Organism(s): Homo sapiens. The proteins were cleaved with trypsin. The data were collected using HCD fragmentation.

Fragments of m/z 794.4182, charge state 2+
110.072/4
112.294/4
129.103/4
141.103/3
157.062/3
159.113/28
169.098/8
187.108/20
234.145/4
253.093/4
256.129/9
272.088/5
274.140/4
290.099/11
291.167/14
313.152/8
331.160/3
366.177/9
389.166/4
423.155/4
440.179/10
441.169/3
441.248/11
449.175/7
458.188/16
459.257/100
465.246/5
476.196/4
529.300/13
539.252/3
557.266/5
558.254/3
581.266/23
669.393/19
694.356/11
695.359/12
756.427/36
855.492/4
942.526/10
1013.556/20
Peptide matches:
#1 SVSSN(deam)VASVSPIPAGSK [almost certain]
Modifications: deamidation on N5
Elemental formula: C67H114N18O26
Monoisotopic mass: 1586.8152 Da
Mass error: +4.2 ppm
Cleavages seen: 11 of 16
Protein: Cytoplasmic dynein 1 light intermediate chain 1 (DYNC1LI1, Q9Y6G9)
Observed mass: 1586.822 Da
Stretches of unproven order: S1-V2, S4-N5, P11-I12, P13-A14, S16-K17
Fragment matches:
459.257	y5
756.427	y8
159.113	a2
187.108	b2
1013.556	y11
669.393	y7
458.188	b5-H2O
291.167	y3
441.248	y5-H2O
290.099	internal SSN(deam)
942.526	y10
256.129	b3-H2O
313.152	internal PAGS
169.098	b2-H2O
272.088	internal SSN(deam)-H2O
855.492	y9
389.166	internal VSSN(deam)
274.140	b3
476.196	b5
234.145	y2
129.103	y1-H2O